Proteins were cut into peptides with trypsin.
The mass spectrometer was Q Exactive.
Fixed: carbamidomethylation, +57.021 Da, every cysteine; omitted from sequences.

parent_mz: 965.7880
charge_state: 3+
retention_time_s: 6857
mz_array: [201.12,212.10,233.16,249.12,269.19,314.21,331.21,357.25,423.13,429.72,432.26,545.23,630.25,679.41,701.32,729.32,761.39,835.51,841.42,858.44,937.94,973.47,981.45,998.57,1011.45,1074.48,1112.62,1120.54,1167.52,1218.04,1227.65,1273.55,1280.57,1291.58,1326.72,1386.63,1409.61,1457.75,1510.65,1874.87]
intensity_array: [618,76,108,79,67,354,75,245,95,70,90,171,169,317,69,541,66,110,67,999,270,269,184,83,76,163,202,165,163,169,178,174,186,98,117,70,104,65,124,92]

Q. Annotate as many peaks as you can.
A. 357.25 -> y3, 679.41 -> y6, 835.51 -> y7, 998.57 -> y8, 1112.62 -> y9, 1227.65 -> y10, 1326.72 -> y11, 1457.75 -> y12, 1874.87 -> y15, 937.94 -> y15++, 981.45 -> y16++, 1074.48 -> y18++, 1167.52 -> y20++, 1218.04 -> y21++, 1291.58 -> y22++, 201.12 -> b2, 314.21 -> b3, 249.12 -> internal FT

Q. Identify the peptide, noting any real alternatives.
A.
  SLLFTGEGESPCCMVDNYRPPQPLK - 99%
Another precursor seems to contribute: YEEHAVPNAFDITECFDPNSQTGVR (3+), giving 331.21 -> y3, 432.26 -> y4, 630.25 -> b5, 729.32 -> b6, 761.39 -> y7, 858.44 -> y8, 973.47 -> y9, 1011.45 -> b9, 1120.54 -> y10, 1273.55 -> b11, 1280.57 -> y11, 1386.63 -> b12, 1409.61 -> y12, 1510.65 -> y13